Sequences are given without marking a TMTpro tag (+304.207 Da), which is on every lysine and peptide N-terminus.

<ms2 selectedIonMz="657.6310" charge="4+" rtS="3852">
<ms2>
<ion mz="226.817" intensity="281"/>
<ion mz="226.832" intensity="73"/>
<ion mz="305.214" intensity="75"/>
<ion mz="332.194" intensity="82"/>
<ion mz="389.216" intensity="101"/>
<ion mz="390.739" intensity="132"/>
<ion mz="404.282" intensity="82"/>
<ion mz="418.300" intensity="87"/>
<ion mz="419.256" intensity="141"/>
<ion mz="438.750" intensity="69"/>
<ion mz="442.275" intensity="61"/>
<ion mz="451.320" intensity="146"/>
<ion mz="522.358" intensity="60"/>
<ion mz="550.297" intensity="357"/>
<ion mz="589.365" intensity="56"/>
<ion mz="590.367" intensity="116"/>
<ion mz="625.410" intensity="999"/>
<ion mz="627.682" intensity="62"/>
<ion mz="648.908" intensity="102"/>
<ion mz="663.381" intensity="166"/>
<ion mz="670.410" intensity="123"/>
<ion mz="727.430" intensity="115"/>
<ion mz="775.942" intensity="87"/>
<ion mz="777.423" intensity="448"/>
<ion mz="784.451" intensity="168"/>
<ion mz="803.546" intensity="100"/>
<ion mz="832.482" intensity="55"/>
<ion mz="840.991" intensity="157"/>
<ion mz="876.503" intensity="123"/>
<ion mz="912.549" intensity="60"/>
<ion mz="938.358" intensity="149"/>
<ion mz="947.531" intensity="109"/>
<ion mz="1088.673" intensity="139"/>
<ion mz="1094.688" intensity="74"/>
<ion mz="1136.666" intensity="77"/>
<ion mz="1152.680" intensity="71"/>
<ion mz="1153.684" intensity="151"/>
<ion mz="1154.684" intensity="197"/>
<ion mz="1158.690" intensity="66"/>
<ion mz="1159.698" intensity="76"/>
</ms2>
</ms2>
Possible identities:
1) NMINVALNNGTLQHPVKGV - 0.99
Formula: C103[13C]14H197N29[15N]4O32S
Calculated monoisotopic mass: 2626.4874 Da
Mass error: +2.8 ppm
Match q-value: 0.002
Observed mass: 2626.495 Da
Termini: one end was not made by the enzyme
Order not shown by the fragments: G10-H14, P15-V19
Matched peaks: 803.546 = y5; 670.410 = y10²⁺; 727.430 = y11²⁺ +N; 784.451 = y12²⁺ +N; 840.991 = y13²⁺ +L; 419.256 = b1 +N; 550.297 = b2 +M; 663.381 = b3 +I; 777.423 = b4 +N; 876.503 = b5 +V; 947.531 = b6 +A; 775.942 = y12-NH3²⁺; 832.482 = y13-NH3²⁺; 305.214 = tag ion

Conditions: Enzyme: trypsin. Instrument for these spectra: Orbitrap Fusion Lumos.